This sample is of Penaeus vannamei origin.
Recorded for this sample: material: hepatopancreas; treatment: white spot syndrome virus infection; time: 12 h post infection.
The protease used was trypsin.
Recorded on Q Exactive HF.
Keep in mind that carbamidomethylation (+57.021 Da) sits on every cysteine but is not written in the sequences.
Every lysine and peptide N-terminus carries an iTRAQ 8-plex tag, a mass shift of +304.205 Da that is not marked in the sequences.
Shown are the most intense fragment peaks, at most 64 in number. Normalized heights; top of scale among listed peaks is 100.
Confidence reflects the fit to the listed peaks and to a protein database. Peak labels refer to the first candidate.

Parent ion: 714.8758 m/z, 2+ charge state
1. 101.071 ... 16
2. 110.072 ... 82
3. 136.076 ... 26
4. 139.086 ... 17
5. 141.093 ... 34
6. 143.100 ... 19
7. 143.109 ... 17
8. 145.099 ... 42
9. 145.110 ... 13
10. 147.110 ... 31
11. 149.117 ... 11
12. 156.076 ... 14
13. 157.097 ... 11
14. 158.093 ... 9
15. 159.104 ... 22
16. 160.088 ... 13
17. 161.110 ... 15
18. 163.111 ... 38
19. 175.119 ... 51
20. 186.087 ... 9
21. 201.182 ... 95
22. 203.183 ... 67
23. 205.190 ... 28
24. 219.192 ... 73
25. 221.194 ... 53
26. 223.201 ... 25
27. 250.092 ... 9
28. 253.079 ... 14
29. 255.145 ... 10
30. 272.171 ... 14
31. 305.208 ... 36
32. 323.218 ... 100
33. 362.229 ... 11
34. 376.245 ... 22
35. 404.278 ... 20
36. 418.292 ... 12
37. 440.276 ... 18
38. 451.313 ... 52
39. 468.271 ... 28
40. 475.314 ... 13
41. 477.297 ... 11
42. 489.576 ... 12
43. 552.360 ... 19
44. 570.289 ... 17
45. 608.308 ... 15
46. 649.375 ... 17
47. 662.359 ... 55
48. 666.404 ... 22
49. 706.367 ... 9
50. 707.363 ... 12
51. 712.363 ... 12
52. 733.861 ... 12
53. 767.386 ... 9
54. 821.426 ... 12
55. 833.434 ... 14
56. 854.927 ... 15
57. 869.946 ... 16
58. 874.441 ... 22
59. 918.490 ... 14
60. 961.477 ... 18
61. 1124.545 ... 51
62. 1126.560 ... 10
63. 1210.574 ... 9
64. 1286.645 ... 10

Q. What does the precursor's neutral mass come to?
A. That works out to 1427.737 Da: (m/z − 1.00728) × 2.

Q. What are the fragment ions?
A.
136.076	Y immonium
158.093	y1-NH3
175.119	y1
255.145	y2-NH3
272.171	y2
440.276	a1
468.271	b1
662.359	y6
706.367	precursor-NH3 2+
767.386	b4
874.441	y8
961.477	y9

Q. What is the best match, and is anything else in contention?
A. YSPDGGYIPR - secure